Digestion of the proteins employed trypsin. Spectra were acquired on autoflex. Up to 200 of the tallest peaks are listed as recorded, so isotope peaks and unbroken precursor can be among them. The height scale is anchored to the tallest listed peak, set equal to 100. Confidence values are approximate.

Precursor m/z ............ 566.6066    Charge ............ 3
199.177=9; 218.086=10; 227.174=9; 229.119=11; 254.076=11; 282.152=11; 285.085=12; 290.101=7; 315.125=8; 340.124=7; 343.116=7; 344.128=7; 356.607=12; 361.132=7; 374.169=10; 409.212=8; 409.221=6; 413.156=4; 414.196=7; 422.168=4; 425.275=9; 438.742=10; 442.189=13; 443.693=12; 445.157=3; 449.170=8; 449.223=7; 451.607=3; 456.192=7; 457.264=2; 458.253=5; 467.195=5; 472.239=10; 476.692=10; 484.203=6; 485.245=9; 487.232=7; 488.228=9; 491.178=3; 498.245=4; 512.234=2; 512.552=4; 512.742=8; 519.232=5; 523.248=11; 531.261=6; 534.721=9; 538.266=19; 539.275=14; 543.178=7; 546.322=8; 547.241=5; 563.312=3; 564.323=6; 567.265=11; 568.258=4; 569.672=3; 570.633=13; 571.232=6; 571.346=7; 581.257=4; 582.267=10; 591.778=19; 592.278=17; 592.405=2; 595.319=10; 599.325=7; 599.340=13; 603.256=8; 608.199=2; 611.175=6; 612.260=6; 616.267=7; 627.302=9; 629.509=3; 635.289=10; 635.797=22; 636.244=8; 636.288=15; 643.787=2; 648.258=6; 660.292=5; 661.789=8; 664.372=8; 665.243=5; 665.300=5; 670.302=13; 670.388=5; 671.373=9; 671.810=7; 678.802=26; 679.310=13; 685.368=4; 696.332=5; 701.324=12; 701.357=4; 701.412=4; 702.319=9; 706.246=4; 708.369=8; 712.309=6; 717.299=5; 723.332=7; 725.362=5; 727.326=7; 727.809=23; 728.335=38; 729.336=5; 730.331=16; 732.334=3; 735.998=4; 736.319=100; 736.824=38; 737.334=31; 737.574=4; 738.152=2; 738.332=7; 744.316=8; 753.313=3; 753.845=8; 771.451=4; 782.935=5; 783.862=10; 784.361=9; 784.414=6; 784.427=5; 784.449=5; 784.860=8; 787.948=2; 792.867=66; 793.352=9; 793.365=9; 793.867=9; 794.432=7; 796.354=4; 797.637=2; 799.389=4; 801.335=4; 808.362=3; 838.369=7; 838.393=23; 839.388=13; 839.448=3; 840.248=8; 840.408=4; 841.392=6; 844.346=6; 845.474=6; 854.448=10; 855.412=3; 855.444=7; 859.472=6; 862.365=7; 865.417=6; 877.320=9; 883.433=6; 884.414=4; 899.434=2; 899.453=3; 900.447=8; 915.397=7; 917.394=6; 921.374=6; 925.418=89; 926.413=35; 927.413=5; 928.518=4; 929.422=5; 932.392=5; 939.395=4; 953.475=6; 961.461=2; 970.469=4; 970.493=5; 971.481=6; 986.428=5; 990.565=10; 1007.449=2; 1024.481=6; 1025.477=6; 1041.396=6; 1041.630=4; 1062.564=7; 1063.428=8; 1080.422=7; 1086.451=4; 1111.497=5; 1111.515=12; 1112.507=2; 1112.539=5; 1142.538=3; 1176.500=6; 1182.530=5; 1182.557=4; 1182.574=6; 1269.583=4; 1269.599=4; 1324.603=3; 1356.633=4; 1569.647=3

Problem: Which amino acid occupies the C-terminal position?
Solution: R, arginine.

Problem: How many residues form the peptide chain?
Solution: 15 amino acid residues.

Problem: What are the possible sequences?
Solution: {"LLDSSASVSHYEFSR": 0.99}

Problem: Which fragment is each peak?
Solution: 409.21 = y3, 538.27 = y4, 701.32 = y5, 838.39 = y6, 925.42 = y7, 1024.48 = y8, 512.74 = y8++, 1111.52 = y9, 1182.57 = y10, 591.78 = y10++, 1269.58 = y11, 635.29 = y11++, 1356.63 = y12, 678.80 = y12++, 736.32 = y13++, 792.87 = y14++, 227.17 = b2, 1007.45 = y8-NH3, 670.30 = y12-NH3++, 727.33 = y13-H2O++, 727.81 = y13-NH3++, 783.86 = y14-H2O++, 498.25 = b5-H2O, 1142.54 = b11-H2O, 636.29 = b12-H2O++, 199.18 = a2, 229.12 = int. LD, 361.13 = int. DSSA, 487.23 = int. VSHY, 592.28 = y10++ isotope, 736.82 = y13++ isotope, 784.36 = y14-H2O++ isotope, 793.37 = y14++ isotope, 793.87 = y14++ 2nd isotope, 926.41 = y7 isotope, 927.41 = y7 2nd isotope, 1025.48 = y8 isotope

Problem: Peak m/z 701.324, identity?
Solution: You are looking at y5 at m/z 701.324, which corresponds to the last 5 residues (YEFSR), charge 1+.